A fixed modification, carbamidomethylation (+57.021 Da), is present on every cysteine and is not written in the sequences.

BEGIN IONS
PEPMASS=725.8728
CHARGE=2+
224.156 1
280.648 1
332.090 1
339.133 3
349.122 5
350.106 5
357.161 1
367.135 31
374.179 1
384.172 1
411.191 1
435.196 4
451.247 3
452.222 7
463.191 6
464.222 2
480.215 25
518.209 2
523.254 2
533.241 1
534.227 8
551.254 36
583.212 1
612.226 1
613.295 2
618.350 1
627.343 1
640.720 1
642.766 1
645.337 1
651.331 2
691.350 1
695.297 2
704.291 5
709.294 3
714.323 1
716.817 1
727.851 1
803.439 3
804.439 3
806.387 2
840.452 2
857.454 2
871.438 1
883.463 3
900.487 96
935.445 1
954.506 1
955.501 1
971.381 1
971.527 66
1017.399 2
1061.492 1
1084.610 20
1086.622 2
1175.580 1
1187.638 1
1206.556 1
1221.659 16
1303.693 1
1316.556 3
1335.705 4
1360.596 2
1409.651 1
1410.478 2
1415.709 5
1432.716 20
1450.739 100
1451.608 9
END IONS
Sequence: DNHLAPGQQTTLR
Probability: 0.99
Modifications: none
Formula: C60H99N21O21
Precursor error: -1.0 ppm
Intensity explained: 80%
Observed mass: 1449.731 Da
Order not shown by the fragments: G7-Q8, Q9-R13
Assigned peaks: p = 1450.739 | y8 = 900.487 | y9 = 971.527 | b5 = 551.254 | b3 = 367.135 | b4 = 480.215 | y10 = 1084.610 | y11 = 1221.659 | b5-NH3 = 534.227 | a4 = 452.222 | b4-NH3 = 463.191 | b3-H2O = 349.122 | b3-NH3 = 350.106 | y12 = 1335.705 | y7 isotope = 804.439 | y8-NH3 = 883.463 | y7 = 803.439 | PGQQTT internal = 613.295 | y5 = 618.350 | b5-H2O = 533.241 | y9-NH3 = 954.506

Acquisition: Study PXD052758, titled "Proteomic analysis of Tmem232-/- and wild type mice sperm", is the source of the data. The biological material was derived from Mus musculus. Conditions of this sample: material: sperm from caudal epididymis; time: 8 weeks old; multiplexed genotypes: Tmem232 knockout and wild type. The proteins underwent trypsin digestion. Spectrometer: timsTOF Pro. The peak lists were processed by MaxQuant, which moves fragments of known charge to their 1+ m/z.